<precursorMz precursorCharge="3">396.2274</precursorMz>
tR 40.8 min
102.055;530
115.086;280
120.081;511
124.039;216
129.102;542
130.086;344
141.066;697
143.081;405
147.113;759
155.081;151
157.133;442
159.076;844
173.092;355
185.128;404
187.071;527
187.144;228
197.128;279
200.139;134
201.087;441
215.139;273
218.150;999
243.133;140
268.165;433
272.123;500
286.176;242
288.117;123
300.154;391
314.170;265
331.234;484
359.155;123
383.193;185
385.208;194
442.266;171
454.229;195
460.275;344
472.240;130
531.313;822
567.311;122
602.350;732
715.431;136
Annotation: 147.113 (y1+ +K); 218.150 (y2+ +A); 331.234 (y3+ +I); 460.275 (y4+ +E); 531.313 (y5+ +A); 602.350 (y6+ +A); 715.431 (y7+ +L); 187.071 (b2+ +GE); 300.154 (b3+ +I); 472.240 (b5+ +AT); 129.102 (y1-H2O+); 130.086 (y1-NH3+); 200.139 (y2-H2O+); 442.266 (y4-H2O+); 454.229 (b5-H2O+); 567.311 (b6-H2O+); 159.076 (a2+); 115.086 (AA-CO internal); 143.081 (AA internal); 155.081 (AT-H2O internal); 157.133 (IA-CO internal); 173.092 (AT internal); 185.128 (IA internal); 187.144 (TL-CO internal); 197.128 (TL-H2O internal); 201.087 (AE internal); 215.139 (TL internal); 243.133 (EI internal); 268.165 (IAT-H2O internal); 272.123 (AAE internal); 286.176 (IAT internal); 314.170 (EIA internal); 385.208 (LAAE internal); 102.055 (immonium E)
Possible peptides: {"GEIATLAAEIAK": 0.99}
Calculated mass: 1185.6605 Da
Mass error: -0.1 ppm
From protein: Cilia- and flagella-associated protein 206 (PCOR1329_LOCUS70294, A0ABN9WSZ1)
Residues: 92-103

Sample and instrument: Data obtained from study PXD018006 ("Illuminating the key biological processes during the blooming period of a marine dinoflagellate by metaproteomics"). Species: Prorocentrum donghaiense. Experimental condition: material: cells (field phytoplankton); setting: coastal sea, dinoflagellate bloom area; extract: tryptic peptides, high-pH reversed-phase fraction. The digestion used trypsin. The mass spectrometer used was Q Exactive HF, with HCD as the fragmentation method.